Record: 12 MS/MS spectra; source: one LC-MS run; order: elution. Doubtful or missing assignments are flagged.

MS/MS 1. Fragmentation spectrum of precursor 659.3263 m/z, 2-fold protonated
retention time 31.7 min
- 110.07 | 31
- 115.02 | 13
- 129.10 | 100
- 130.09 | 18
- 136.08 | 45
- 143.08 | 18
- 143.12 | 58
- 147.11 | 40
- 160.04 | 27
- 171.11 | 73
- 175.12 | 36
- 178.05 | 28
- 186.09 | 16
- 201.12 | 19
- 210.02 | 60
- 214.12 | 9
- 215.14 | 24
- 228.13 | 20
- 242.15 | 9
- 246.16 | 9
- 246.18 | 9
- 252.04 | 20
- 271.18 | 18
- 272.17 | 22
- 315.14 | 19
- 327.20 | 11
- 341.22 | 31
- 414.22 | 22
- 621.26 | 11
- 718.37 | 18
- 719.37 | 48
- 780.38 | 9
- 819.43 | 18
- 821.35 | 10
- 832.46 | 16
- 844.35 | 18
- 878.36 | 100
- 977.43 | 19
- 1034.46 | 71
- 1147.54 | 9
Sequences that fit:
1. AVIGVGAENC[+71.0371]ADK - moderate
Peak annotations:
- 110.07 | 31 [unknown]
- 115.02 | 13 [unknown]
- 129.10 | 100 [y1-H2O+]
- 130.09 | 18 [y1-NH3+]
- 136.08 | 45 [unknown]
- 143.08 | 18 [unknown]
- 143.12 | 58 [a2+]
- 147.11 | 40 [y1+]
- 160.04 | 27 [unknown]
- 171.11 | 73 [b2+]
- 175.12 | 36 [unknown]
- 178.05 | 28 [unknown]
- 186.09 | 16 [unknown]
- 201.12 | 19 [unknown]
- 210.02 | 60 [unknown]
- 214.12 | 9 [internal GVG]
- 215.14 | 24 [unknown]
- 228.13 | 20 [internal VGA]
- 242.15 | 9 [unknown]
- 246.16 | 9 [unknown]
- 246.18 | 9 [unknown]
- 252.04 | 20 [unknown]
- 271.18 | 18 [unknown]
- 272.17 | 22 [unknown]
- 315.14 | 19 [unknown]
- 327.20 | 11 [internal IGVG]
- 341.22 | 31 [b4+]
- 414.22 | 22 [unknown]
- 621.26 | 11 [y5+]
- 718.37 | 18 [unknown]
- 719.37 | 48 [unknown]
- 780.38 | 9 [unknown]
- 819.43 | 18 [unknown]
- 821.35 | 10 [y7+]
- 832.46 | 16 [unknown]
- 844.35 | 18 [unknown]
- 878.36 | 100 [y8+]
- 977.43 | 19 [y9+]
- 1034.46 | 71 [y10+]
- 1147.54 | 9 [y11+]

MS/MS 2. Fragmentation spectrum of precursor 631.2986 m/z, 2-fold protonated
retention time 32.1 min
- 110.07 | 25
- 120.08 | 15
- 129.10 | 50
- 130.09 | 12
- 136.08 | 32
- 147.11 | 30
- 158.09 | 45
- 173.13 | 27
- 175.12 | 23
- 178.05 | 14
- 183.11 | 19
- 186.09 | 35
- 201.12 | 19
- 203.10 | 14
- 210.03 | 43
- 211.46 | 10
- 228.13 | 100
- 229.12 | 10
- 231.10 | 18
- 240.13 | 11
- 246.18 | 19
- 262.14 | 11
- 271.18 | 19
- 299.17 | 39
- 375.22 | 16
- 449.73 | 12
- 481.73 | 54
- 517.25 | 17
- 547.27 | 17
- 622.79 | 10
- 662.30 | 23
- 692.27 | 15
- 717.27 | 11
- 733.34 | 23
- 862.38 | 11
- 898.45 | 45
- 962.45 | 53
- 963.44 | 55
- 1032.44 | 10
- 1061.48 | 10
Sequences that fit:
1. NALTEAN[+0.9840]GDIDK - very high
Error: -0.6 ppm
Bond coverage: 9 of 11
Peak annotations:
- 110.07 | 25 [unknown]
- 120.08 | 15 [unknown]
- 129.10 | 50 [y1-H2O+]
- 130.09 | 12 [y1-NH3+]
- 136.08 | 32 [unknown]
- 147.11 | 30 [y1+]
- 158.09 | 45 [a2+]
- 173.13 | 27 [unknown]
- 175.12 | 23 [unknown]
- 178.05 | 14 [unknown]
- 183.11 | 19 [unknown]
- 186.09 | 35 [b2+]
- 201.12 | 19 [unknown]
- 203.10 | 14 [unknown]
- 210.03 | 43 [unknown]
- 211.46 | 10 [unknown]
- 228.13 | 100 [unknown]
- 229.12 | 10 [unknown]
- 231.10 | 18 [unknown]
- 240.13 | 11 [unknown]
- 246.18 | 19 [unknown]
- 262.14 | 11 [y2+]
- 271.18 | 19 [a3+]
- 299.17 | 39 [b3+]
- 375.22 | 16 [y3+]
- 449.73 | 12 [unknown]
- 481.73 | 54 [unknown]
- 517.25 | 17 [unknown]
- 547.27 | 17 [y5+]
- 622.79 | 10 [precursor-NH3++]
- 662.30 | 23 [y6+]
- 692.27 | 15 [unknown]
- 717.27 | 11 [unknown]
- 733.34 | 23 [y7+]
- 862.38 | 11 [y8+]
- 898.45 | 45 [unknown]
- 962.45 | 53 [unknown]
- 963.44 | 55 [unknown]
- 1032.44 | 10 [unknown]
- 1061.48 | 10 [unknown]

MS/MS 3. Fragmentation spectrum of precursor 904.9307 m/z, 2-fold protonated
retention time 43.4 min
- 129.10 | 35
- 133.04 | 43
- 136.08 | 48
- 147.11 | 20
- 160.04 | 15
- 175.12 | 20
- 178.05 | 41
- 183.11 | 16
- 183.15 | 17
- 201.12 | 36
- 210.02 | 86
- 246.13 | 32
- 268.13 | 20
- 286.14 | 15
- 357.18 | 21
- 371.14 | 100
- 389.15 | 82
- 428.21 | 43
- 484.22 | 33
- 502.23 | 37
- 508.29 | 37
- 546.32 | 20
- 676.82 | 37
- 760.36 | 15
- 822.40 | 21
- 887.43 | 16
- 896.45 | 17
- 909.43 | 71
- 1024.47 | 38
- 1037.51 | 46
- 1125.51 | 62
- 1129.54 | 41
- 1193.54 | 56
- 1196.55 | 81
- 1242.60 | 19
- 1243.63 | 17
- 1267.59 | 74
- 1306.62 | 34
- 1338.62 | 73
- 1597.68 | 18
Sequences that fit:
1. EVC[+57.0215]LLNQEDIM[+15.9949]DGKK as its M+1 isotope - high
Bond coverage: 5 of 14
Peak annotations:
- 129.10 | 35 [y1-H2O+]
- 133.04 | 43 [imm C(cam)]
- 136.08 | 48 [unknown]
- 147.11 | 20 [y1+]
- 160.04 | 15 [unknown]
- 175.12 | 20 [unknown]
- 178.05 | 41 [unknown]
- 183.11 | 16 [unknown]
- 183.15 | 17 [unknown]
- 201.12 | 36 [a2+]
- 210.02 | 86 [unknown]
- 246.13 | 32 [unknown]
- 268.13 | 20 [unknown]
- 286.14 | 15 [unknown]
- 357.18 | 21 [unknown]
- 371.14 | 100 [b3-H2O+]
- 389.15 | 82 [b3+]
- 428.21 | 43 [unknown]
- 484.22 | 33 [b4-H2O+]
- 502.23 | 37 [b4+]
- 508.29 | 37 [unknown]
- 546.32 | 20 [unknown]
- 676.82 | 37 [unknown]
- 760.36 | 15 [unknown]
- 822.40 | 21 [y7+]
- 887.43 | 16 [unknown]
- 896.45 | 17 [unknown]
- 909.43 | 71 [unknown]
- 1024.47 | 38 [unknown]
- 1037.51 | 46 [unknown]
- 1125.51 | 62 [unknown]
- 1129.54 | 41 [y10-CH4SO+]
- 1193.54 | 56 [y10+]
- 1196.55 | 81 [b10-H2O+]
- 1242.60 | 19 [unknown]
- 1243.63 | 17 [unknown]
- 1267.59 | 74 [unknown]
- 1306.62 | 34 [y11+]
- 1338.62 | 73 [unknown]
- 1597.68 | 18 [unknown]

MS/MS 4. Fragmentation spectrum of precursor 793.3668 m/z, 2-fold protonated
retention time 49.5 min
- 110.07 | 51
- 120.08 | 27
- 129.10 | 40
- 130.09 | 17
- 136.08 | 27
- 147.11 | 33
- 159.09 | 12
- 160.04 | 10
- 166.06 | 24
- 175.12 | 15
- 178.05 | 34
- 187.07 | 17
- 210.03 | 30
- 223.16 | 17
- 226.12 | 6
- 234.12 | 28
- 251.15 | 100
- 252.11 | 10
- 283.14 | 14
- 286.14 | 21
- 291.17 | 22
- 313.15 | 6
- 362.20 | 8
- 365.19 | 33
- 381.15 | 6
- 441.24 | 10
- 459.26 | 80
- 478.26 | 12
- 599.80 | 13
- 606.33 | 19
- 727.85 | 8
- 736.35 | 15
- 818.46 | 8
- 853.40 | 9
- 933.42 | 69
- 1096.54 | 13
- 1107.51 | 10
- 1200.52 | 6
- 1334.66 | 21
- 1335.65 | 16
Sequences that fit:
1. GEVVTDMSNVDQYK as its M+1 isotope - high
Bond coverage: 5 of 13
Peak annotations:
- 110.07 | 51 [unknown]
- 120.08 | 27 [unknown]
- 129.10 | 40 [y1-H2O+]
- 130.09 | 17 [y1-NH3+]
- 136.08 | 27 [imm Y]
- 147.11 | 33 [y1+]
- 159.09 | 12 [unknown]
- 160.04 | 10 [unknown]
- 166.06 | 24 [unknown]
- 175.12 | 15 [unknown]
- 178.05 | 34 [unknown]
- 187.07 | 17 [b2+]
- 210.03 | 30 [unknown]
- 223.16 | 17 [unknown]
- 226.12 | 6 [unknown]
- 234.12 | 28 [unknown]
- 251.15 | 100 [unknown]
- 252.11 | 10 [unknown]
- 283.14 | 14 [unknown]
- 286.14 | 21 [b3+]
- 291.17 | 22 [unknown]
- 313.15 | 6 [unknown]
- 362.20 | 8 [unknown]
- 365.19 | 33 [unknown]
- 381.15 | 6 [unknown]
- 441.24 | 10 [unknown]
- 459.26 | 80 [unknown]
- 478.26 | 12 [unknown]
- 599.80 | 13 [unknown]
- 606.33 | 19 [unknown]
- 727.85 | 8 [unknown]
- 736.35 | 15 [unknown]
- 818.46 | 8 [unknown]
- 853.40 | 9 [y7+]
- 933.42 | 69 [unknown]
- 1096.54 | 13 [unknown]
- 1107.51 | 10 [unknown]
- 1200.52 | 6 [y10+]
- 1334.66 | 21 [unknown]
- 1335.65 | 16 [unknown]

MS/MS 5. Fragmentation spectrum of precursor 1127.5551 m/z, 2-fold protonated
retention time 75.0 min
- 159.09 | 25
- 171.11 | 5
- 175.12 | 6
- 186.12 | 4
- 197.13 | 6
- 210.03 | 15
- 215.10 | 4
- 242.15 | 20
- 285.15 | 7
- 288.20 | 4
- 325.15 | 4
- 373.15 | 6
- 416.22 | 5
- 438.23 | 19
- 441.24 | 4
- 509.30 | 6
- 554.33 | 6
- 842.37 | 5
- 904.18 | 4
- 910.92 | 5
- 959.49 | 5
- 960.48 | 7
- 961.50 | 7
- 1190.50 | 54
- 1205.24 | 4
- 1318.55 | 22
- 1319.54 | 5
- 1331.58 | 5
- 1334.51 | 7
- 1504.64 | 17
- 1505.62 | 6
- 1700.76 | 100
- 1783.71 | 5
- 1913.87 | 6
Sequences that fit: not identified

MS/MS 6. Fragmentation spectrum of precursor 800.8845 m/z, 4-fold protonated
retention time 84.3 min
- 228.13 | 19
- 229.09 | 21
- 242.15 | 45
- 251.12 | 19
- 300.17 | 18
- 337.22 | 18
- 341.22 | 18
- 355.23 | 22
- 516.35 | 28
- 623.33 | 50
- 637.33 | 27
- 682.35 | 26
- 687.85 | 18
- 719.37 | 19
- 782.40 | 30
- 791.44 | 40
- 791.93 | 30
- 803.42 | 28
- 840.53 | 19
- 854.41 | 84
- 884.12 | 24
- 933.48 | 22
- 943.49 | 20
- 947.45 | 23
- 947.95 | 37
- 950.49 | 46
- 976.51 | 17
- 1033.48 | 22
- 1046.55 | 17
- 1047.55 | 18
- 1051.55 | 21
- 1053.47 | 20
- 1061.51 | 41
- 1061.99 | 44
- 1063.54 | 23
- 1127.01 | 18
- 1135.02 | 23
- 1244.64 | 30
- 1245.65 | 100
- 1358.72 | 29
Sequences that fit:
1. TVNNTLGVMFGGNWGGDDGDKIFGDDGALKK as its M+2 isotope - very low
2. TVNN[+0.9840]TLGVMFGGNWGGDDGDKIFGDDGALKK as its M+1 isotope - very low
3. TVN[+0.9840]NTLGVMFGGNWGGDDGDKIFGDDGALKK as its M+1 isotope - very low
4. TVNNTLGVMFGGN[+0.9840]WGGDDGDKIFGDDGALKK as its M+1 isotope - very low
The 1 Da shift has two readings: isotope or deamidation.
Peak annotations (best match):
- 228.13 | 19 [unknown]
- 229.09 | 21 [internal GGN]
- 242.15 | 45 [internal GAL]
- 251.12 | 19 [unknown]
- 300.17 | 18 [unknown]
- 337.22 | 18 [unknown]
- 341.22 | 18 [unknown]
- 355.23 | 22 [unknown]
- 516.35 | 28 [y5+]
- 623.33 | 50 [unknown]
- 637.33 | 27 [unknown]
- 682.35 | 26 [y13++]
- 687.85 | 18 [unknown]
- 719.37 | 19 [unknown]
- 782.40 | 30 [b8-NH3+]
- 791.44 | 40 [unknown]
- 791.93 | 30 [unknown]
- 803.42 | 28 [y8+]
- 840.53 | 19 [unknown]
- 854.41 | 84 [y17++]
- 884.12 | 24 [unknown]
- 933.48 | 22 [unknown]
- 943.49 | 20 [unknown]
- 947.45 | 23 [y18++]
- 947.95 | 37 [y18++ M+1]
- 950.49 | 46 [y9+]
- 976.51 | 17 [unknown]
- 1033.48 | 22 [unknown]
- 1046.55 | 17 [y10-NH3+]
- 1047.55 | 18 [y10-NH3+ M+1]
- 1051.55 | 21 [unknown]
- 1053.47 | 20 [unknown]
- 1061.51 | 41 [y21++]
- 1061.99 | 44 [unknown]
- 1063.54 | 23 [unknown]
- 1127.01 | 18 [unknown]
- 1135.02 | 23 [y22++]
- 1244.64 | 30 [unknown]
- 1245.65 | 100 [unknown]
- 1358.72 | 29 [unknown]

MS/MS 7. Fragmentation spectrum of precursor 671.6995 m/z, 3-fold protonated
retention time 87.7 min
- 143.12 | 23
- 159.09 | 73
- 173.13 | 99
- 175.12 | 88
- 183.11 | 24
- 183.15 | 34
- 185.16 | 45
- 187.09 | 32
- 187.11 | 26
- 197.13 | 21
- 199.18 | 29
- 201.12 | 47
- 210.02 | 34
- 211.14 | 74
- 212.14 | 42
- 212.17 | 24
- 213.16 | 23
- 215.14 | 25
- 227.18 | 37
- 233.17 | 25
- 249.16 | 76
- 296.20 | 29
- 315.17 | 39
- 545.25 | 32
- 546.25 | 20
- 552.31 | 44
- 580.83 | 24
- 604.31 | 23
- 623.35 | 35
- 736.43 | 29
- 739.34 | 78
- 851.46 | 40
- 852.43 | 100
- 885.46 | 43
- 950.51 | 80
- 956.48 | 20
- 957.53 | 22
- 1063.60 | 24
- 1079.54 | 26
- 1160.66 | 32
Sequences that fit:
1. SEHSLANIPLVDIATLYR as its M+1 isotope - very high
Bond coverage: 9 of 17
Peak annotations:
- 143.12 | 23 [unknown]
- 159.09 | 73 [unknown]
- 173.13 | 99 [unknown]
- 175.12 | 88 [y1+]
- 183.11 | 24 [unknown]
- 183.15 | 34 [unknown]
- 185.16 | 45 [unknown]
- 187.09 | 32 [unknown]
- 187.11 | 26 [unknown]
- 197.13 | 21 [unknown]
- 199.18 | 29 [unknown]
- 201.12 | 47 [unknown]
- 210.02 | 34 [unknown]
- 211.14 | 74 [unknown]
- 212.14 | 42 [unknown]
- 212.17 | 24 [unknown]
- 213.16 | 23 [unknown]
- 215.14 | 25 [unknown]
- 227.18 | 37 [unknown]
- 233.17 | 25 [unknown]
- 249.16 | 76 [unknown]
- 296.20 | 29 [unknown]
- 315.17 | 39 [unknown]
- 545.25 | 32 [unknown]
- 546.25 | 20 [unknown]
- 552.31 | 44 [y4+]
- 580.83 | 24 [y10++]
- 604.31 | 23 [unknown]
- 623.35 | 35 [y5+]
- 736.43 | 29 [y6+]
- 739.34 | 78 [b7+]
- 851.46 | 40 [y7+]
- 852.43 | 100 [b8+]
- 885.46 | 43 [unknown]
- 950.51 | 80 [y8+]
- 956.48 | 20 [unknown]
- 957.53 | 22 [unknown]
- 1063.60 | 24 [y9+]
- 1079.54 | 26 [unknown]
- 1160.66 | 32 [y10+]

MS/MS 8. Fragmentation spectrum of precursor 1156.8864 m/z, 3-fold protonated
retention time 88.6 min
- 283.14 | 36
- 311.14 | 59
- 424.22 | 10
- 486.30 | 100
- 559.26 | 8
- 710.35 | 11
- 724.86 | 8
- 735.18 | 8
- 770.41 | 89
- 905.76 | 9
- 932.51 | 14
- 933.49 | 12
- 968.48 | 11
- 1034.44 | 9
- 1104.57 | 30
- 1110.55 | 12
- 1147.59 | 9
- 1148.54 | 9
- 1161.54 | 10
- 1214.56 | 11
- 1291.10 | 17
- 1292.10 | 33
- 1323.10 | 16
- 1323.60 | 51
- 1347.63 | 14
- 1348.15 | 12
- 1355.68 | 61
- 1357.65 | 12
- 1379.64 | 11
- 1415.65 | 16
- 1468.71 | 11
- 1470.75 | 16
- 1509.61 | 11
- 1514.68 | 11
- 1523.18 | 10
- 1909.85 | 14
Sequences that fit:
1. YFLSQALGC[+57.0215]NANEVEGM[+15.9949]VIGGHGDTTMIPLTR as its M+1 isotope - low
2. YFLSQALGC[+57.0215]NAN[+0.9840]EVEGM[+15.9949]VIGGHGDTTMIPLTR - very low
3. YFLSQALGC[+57.0215]N[+0.9840]ANEVEGM[+15.9949]VIGGHGDTTMIPLTR - very low
The 1 Da shift has two readings: isotope or deamidation.
Peak annotations (best match):
- 283.14 | 36 [a2+]
- 311.14 | 59 [b2+]
- 424.22 | 10 [b3+]
- 486.30 | 100 [y4+]
- 559.26 | 8 [unknown]
- 710.35 | 11 [b6+]
- 724.86 | 8 [unknown]
- 735.18 | 8 [unknown]
- 770.41 | 89 [unknown]
- 905.76 | 9 [unknown]
- 932.51 | 14 [y8+]
- 933.49 | 12 [unknown]
- 968.48 | 11 [unknown]
- 1034.44 | 9 [unknown]
- 1104.57 | 30 [y10+]
- 1110.55 | 12 [unknown]
- 1147.59 | 9 [unknown]
- 1148.54 | 9 [y22-H2O++]
- 1161.54 | 10 [unknown]
- 1214.56 | 11 [y23++]
- 1291.10 | 17 [y25-CH4SO++]
- 1292.10 | 33 [unknown]
- 1323.10 | 16 [y25++]
- 1323.60 | 51 [y25++ M+1]
- 1347.63 | 14 [unknown]
- 1348.15 | 12 [unknown]
- 1355.68 | 61 [y13+]
- 1357.65 | 12 [unknown]
- 1379.64 | 11 [y26++]
- 1415.65 | 16 [unknown]
- 1468.71 | 11 [unknown]
- 1470.75 | 16 [unknown]
- 1509.61 | 11 [unknown]
- 1514.68 | 11 [unknown]
- 1523.18 | 10 [unknown]
- 1909.85 | 14 [unknown]

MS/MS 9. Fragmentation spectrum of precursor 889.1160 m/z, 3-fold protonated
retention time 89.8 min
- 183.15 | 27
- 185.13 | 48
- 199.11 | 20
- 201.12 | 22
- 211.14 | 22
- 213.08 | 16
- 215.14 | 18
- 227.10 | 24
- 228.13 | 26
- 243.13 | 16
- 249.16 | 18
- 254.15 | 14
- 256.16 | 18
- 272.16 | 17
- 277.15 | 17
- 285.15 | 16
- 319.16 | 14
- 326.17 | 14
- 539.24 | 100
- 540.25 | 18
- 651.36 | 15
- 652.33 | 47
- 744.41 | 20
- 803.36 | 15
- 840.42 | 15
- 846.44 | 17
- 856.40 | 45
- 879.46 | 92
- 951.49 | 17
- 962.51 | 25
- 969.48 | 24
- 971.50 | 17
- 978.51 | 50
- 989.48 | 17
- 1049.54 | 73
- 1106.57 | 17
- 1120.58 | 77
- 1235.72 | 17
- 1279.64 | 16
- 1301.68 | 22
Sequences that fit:
1. ALAETDATTIIGGGDSAAAVNILGYGDK as its M+1 isotope - high
Bond coverage: 8 of 27
Peak annotations:
- 183.15 | 27 [unknown]
- 185.13 | 48 [b2+]
- 199.11 | 20 [unknown]
- 201.12 | 22 [unknown]
- 211.14 | 22 [unknown]
- 213.08 | 16 [unknown]
- 215.14 | 18 [internal TI]
- 227.10 | 24 [unknown]
- 228.13 | 26 [internal NI]
- 243.13 | 16 [unknown]
- 249.16 | 18 [unknown]
- 254.15 | 14 [unknown]
- 256.16 | 18 [b3+]
- 272.16 | 17 [unknown]
- 277.15 | 17 [unknown]
- 285.15 | 16 [internal AVN]
- 319.16 | 14 [y3+]
- 326.17 | 14 [unknown]
- 539.24 | 100 [y5+]
- 540.25 | 18 [unknown]
- 651.36 | 15 [unknown]
- 652.33 | 47 [y6+]
- 744.41 | 20 [unknown]
- 803.36 | 15 [unknown]
- 840.42 | 15 [unknown]
- 846.44 | 17 [unknown]
- 856.40 | 45 [b9-H2O+]
- 879.46 | 92 [y8+]
- 951.49 | 17 [unknown]
- 962.51 | 25 [unknown]
- 969.48 | 24 [b10-H2O+]
- 971.50 | 17 [unknown]
- 978.51 | 50 [y9+]
- 989.48 | 17 [unknown]
- 1049.54 | 73 [unknown]
- 1106.57 | 17 [unknown]
- 1120.58 | 77 [y11+]
- 1235.72 | 17 [unknown]
- 1279.64 | 16 [unknown]
- 1301.68 | 22 [unknown]

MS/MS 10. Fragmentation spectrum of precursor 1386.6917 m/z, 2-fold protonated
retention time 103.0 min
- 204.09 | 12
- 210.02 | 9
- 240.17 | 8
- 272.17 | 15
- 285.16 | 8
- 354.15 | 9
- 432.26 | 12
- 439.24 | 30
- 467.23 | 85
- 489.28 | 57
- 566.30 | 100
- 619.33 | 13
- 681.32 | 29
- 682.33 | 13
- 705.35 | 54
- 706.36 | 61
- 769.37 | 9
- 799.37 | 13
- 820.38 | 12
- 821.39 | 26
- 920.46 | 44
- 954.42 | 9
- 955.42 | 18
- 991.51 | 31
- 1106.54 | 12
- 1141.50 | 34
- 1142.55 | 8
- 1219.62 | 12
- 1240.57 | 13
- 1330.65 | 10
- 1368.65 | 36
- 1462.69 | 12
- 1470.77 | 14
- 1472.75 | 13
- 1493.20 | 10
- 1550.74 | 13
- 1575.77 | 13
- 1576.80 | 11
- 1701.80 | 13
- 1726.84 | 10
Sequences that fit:
1. GVQIGGPSGGC[+57.0215]LILDQLDAPLDFDSVK as its M+1 isotope - moderate
2. GVQ[+0.9840]IGGPSGGC[+57.0215]LILDQLDAPLDFDSVK - very low
The 1 Da shift has two readings: isotope or deamidation.
Peak annotations (best match):
- 204.09 | 12 [unknown]
- 210.02 | 9 [unknown]
- 240.17 | 8 [unknown]
- 272.17 | 15 [unknown]
- 285.16 | 8 [b3+]
- 354.15 | 9 [unknown]
- 432.26 | 12 [unknown]
- 439.24 | 30 [unknown]
- 467.23 | 85 [unknown]
- 489.28 | 57 [unknown]
- 566.30 | 100 [unknown]
- 619.33 | 13 [unknown]
- 681.32 | 29 [unknown]
- 682.33 | 13 [unknown]
- 705.35 | 54 [unknown]
- 706.36 | 61 [unknown]
- 769.37 | 9 [unknown]
- 799.37 | 13 [unknown]
- 820.38 | 12 [unknown]
- 821.39 | 26 [unknown]
- 920.46 | 44 [y8+]
- 954.42 | 9 [unknown]
- 955.42 | 18 [unknown]
- 991.51 | 31 [y9+]
- 1106.54 | 12 [y10+]
- 1141.50 | 34 [unknown]
- 1142.55 | 8 [unknown]
- 1219.62 | 12 [y11+]
- 1240.57 | 13 [unknown]
- 1330.65 | 10 [y12-NH3+]
- 1368.65 | 36 [unknown]
- 1462.69 | 12 [y13+]
- 1470.77 | 14 [unknown]
- 1472.75 | 13 [unknown]
- 1493.20 | 10 [unknown]
- 1550.74 | 13 [unknown]
- 1575.77 | 13 [y14+]
- 1576.80 | 11 [unknown]
- 1701.80 | 13 [unknown]
- 1726.84 | 10 [unknown]

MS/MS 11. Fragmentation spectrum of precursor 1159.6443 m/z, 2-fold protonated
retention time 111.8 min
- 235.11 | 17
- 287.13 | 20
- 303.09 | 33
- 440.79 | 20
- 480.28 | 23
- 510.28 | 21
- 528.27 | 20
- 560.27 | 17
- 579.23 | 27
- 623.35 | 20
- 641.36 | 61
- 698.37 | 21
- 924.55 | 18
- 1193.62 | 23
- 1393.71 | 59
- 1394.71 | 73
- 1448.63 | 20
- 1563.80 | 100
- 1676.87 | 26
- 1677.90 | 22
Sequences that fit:
1. IGIASQALGIAEGALEETIAYVK as its M+1 isotope - low
Peak annotations:
- 235.11 | 17 [internal AY]
- 287.13 | 20 [internal ASQ]
- 303.09 | 33 [unknown]
- 440.79 | 20 [unknown]
- 480.28 | 23 [y4+]
- 510.28 | 21 [unknown]
- 528.27 | 20 [unknown]
- 560.27 | 17 [unknown]
- 579.23 | 27 [unknown]
- 623.35 | 20 [b7-H2O+]
- 641.36 | 61 [b7+]
- 698.37 | 21 [unknown]
- 924.55 | 18 [b10+]
- 1193.62 | 23 [y11+]
- 1393.71 | 59 [y13+]
- 1394.71 | 73 [y13+ M+1]
- 1448.63 | 20 [unknown]
- 1563.80 | 100 [y15+]
- 1676.87 | 26 [y16+]
- 1677.90 | 22 [unknown]

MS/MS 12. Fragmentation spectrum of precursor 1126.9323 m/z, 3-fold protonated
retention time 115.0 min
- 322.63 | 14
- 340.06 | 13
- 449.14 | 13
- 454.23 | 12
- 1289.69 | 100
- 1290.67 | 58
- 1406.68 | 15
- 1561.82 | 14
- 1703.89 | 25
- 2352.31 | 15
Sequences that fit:
1. LGSALLLMAGTSAFAQISN[+0.9840]QIYTPTPENIKAR as its M+1 isotope - very low
2. LGSALLLMAGTSAFAQISNQIYTPTPEN[+0.9840]IKAR as its M+1 isotope - very low
3. LGSALLLMAGTSAFAQISNQIYTPTPENIKAR as its M+2 isotope - very low
4. LGSALLLMAGTSAFAQ[+0.9840]ISNQIYTPTPENIKAR as its M+1 isotope - very low
The 1 Da shift has two readings: isotope or deamidation.
Peak annotations (best match):
- 322.63 | 14 [unknown]
- 340.06 | 13 [unknown]
- 449.14 | 13 [unknown]
- 454.23 | 12 [internal PENI]
- 1289.69 | 100 [y11+]
- 1290.67 | 58 [unknown]
- 1406.68 | 15 [unknown]
- 1561.82 | 14 [unknown]
- 1703.89 | 25 [unknown]
- 2352.31 | 15 [unknown]

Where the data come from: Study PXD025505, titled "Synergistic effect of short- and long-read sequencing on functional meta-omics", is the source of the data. The study compares short-read, long-read and hybrid metagenomic assemblies for gene and protein prediction. For one human fecal sample from a healthy volunteer, metatranscriptomic and metaproteomic data were used to check the metagenome-based protein predictions. The single metaproteomic run is searched against the predicted protein databases. Proteins co-extracted from frozen feces (Qiagen AllPrep, APP buffer precipitation); 1 µg run into one SDS gel band, in-gel reduction, alkylation and trypsin digestion; nanoLC-MS/MS with a 120 min gradient on a Q Exactive HF, data-dependent top-10. Sample conditions: organism: human gut metagenome; material: feces; clinical group: healthy; extract: protein fraction from sequential DNA/RNA/protein extraction, in-gel tryptic digest. Digestion of the proteins employed trypsin. Mass spectrometer used: Q Exactive HF.